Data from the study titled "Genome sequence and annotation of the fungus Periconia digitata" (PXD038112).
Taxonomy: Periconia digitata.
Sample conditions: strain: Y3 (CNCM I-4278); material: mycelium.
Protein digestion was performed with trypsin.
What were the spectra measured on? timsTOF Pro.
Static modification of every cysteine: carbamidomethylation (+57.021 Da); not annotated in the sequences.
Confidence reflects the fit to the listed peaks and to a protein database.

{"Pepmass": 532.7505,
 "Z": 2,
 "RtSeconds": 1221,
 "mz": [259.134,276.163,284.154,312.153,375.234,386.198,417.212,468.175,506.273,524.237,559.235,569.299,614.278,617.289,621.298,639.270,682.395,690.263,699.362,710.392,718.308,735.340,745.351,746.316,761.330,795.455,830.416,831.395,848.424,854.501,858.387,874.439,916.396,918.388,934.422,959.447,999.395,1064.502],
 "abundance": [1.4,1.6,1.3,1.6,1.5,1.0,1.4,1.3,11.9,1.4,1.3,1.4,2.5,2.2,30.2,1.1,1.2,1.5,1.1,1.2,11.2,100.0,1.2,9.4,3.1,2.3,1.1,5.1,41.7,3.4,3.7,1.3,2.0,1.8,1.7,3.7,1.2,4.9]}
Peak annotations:
276.163 y2
375.234 y3
506.273 y4
621.298 y5
735.340 y6
848.424 y7
559.235 b5
690.263 b6
259.134 y2-NH3
718.308 y6-NH3
830.416 y7-H2O
831.395 y7-NH3
312.153 b3-H2O
524.237 precursor-NH3^2+
1064.502 precursor
Sequence: DTINDMVTR [near certain]
Calculated monoisotopic mass: 1063.4968 Da
Precursor error: -9.7 ppm
Share of listed intensity explained: 81%
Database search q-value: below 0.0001
From protein: histidine kinase (PDIGIT_LOCUS12871, A0A9W4XQ99)
Protein positions: 617-625
Taxon: Periconia digitata
Order not fixed by the main ion series: D1-T2, T8-R9